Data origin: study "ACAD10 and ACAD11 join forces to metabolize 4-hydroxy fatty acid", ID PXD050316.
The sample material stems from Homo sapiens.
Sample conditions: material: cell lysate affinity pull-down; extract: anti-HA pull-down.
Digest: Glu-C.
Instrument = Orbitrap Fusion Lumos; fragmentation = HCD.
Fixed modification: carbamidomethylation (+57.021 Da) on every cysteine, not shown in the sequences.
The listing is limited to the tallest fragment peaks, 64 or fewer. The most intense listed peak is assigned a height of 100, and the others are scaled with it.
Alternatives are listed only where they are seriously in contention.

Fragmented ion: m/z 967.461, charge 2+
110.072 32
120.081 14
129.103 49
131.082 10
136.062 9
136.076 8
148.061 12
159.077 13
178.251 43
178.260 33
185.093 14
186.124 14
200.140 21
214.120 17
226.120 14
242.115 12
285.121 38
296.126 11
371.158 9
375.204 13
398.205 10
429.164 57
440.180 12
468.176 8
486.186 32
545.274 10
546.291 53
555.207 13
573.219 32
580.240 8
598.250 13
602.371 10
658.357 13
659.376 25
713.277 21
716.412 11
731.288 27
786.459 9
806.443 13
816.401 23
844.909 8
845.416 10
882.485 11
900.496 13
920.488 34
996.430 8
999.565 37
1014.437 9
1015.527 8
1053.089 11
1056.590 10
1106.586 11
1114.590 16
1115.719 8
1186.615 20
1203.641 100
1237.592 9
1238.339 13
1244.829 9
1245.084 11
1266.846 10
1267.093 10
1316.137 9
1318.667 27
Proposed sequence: SASGPSEDPSVNFLKNVGE (0.99)
Chemical formula: C82H128N22O32
Explained intensity: 55%
Backbone bonds with an ion: 11 of 18
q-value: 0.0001
Species: Homo sapiens
Measured neutral mass: 1932.907 Da
Residues whose order the peaks leave open: S1-A2, P5-E7, S10-V11, K15-G18
Labelled peaks:
F immonium: 120.081
a2: 131.082
y1: 148.061
b2: 159.077
int. PS: 185.093
int. VN-CO: 186.124
int. VN: 214.120
int. SGP: 242.115
b4-H2O: 285.121
int. GPSE: 371.158
int. NFL: 375.204
int. PSVN: 398.205
int. PSED: 429.164
int. PSVNF: 545.274
y5: 546.291
b7-H2O: 598.250
int. PSVNFL: 658.357
y6: 659.376
b8-H2O: 713.277
b8: 731.288
y7: 806.443
y15 2+: 816.401
y16 2+: 844.909
y16 2+ M+1: 845.416
y8: 920.488
b11-H2O: 996.430
b11: 1014.437
y10: 1106.586
y11-NH3: 1186.615
y11: 1203.641
y12: 1318.667